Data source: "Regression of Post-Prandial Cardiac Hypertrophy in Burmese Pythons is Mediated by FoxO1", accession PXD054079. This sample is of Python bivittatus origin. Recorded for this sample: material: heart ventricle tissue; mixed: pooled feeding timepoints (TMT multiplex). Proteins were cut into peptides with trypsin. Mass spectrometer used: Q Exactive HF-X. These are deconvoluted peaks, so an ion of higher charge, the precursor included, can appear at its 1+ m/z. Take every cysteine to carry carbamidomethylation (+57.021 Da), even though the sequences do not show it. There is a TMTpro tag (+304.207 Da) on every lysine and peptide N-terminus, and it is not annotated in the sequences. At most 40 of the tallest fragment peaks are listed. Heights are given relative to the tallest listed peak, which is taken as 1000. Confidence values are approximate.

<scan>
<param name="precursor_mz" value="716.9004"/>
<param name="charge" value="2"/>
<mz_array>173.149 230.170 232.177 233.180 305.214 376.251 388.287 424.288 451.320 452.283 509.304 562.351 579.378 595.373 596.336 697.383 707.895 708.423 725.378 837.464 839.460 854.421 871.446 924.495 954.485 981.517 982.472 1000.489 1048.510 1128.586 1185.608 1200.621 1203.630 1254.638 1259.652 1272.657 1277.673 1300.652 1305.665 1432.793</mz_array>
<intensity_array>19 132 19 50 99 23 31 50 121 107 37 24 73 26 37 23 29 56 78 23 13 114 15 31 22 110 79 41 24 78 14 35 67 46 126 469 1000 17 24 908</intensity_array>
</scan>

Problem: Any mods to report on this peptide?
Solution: The answer is no.

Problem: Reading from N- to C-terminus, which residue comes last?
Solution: Residue: lysine (K).

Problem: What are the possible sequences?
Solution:
* FGSEEQK: high, 99%

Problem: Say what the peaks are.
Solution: 305.214 = whole tag, 424.288 = a1, 451.320 = y1, 452.283 = b1, 509.304 = b2, 562.351 = y2-NH3, 579.378 = y2, 596.336 = b3, 697.383 = a4, 707.895 = precursor-H2O 2+, 708.423 = y3, 725.378 = b4, 837.464 = y4, 854.421 = b5, 924.495 = y5, 954.485 = a6, 981.517 = y6, 982.472 = b6, 1432.793 = precursor

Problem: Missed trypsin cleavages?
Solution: The peptide contains none.

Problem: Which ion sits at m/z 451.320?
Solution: Ion: y1. m/z: 451.320. Corresponds to the last residue (K), charge 1+.

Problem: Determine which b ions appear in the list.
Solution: b1, b2, b3, b4, b5 and b6.

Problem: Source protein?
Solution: Short-chain specific acyl-CoA dehydrogenase, mitochondrial (ACADS, A0A9F5IRZ8), residues 96 to 102.